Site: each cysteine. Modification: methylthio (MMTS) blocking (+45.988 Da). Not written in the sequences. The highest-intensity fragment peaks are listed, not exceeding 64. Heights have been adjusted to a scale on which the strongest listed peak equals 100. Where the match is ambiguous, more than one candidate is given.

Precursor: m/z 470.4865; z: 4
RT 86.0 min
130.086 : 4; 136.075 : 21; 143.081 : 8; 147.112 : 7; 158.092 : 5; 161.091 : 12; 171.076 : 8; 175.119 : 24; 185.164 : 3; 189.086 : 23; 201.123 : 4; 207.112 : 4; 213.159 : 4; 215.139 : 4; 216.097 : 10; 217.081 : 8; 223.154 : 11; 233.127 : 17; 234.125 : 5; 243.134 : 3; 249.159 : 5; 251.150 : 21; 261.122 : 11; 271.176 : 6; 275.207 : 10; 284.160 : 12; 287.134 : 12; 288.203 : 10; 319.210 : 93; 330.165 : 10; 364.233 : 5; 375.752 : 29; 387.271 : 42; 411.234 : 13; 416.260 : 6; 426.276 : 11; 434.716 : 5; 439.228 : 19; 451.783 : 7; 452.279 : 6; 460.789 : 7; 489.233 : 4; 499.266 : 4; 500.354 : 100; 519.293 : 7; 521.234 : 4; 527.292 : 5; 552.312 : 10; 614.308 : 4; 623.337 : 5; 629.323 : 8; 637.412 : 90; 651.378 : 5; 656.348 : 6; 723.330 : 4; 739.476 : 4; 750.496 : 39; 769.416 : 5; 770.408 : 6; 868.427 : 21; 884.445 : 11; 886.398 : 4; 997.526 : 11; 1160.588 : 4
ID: TNAYATPYLDLEHDKK (probable, 90%)
Modifications: none
Theoretical neutral mass: 1877.9159 Da
Error: +0.5 ppm
Intensity explained: 13%
Bond coverage: 11 of 15
From protein: Sterol esterase 1 (YEH1, Q07804)
Position in protein: 68-83
Organism: Saccharomyces cerevisiae
Measured neutral mass: 1877.917 Da
Peak assignments: y1-17 = 130.086, immonium Y = 136.075, y1 = 147.112, b2 = 216.097, y2 = 275.207, b3 = 287.134, y8(2+) = 499.266, b5 = 521.234, y4 = 527.292, y10(2+) = 629.323, y6 = 769.416, y7 = 884.445, y8 = 997.526, y9 = 1160.588

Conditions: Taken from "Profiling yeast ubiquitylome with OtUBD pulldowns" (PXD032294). The biological material was derived from Saccharomyces cerevisiae. Recorded for this sample: material: whole cell lysate, affinity pulldown eluate; medium: YPD; time: mid-exponential phase. The digest was prepared with trypsin. Acquisition instrument: Q Exactive.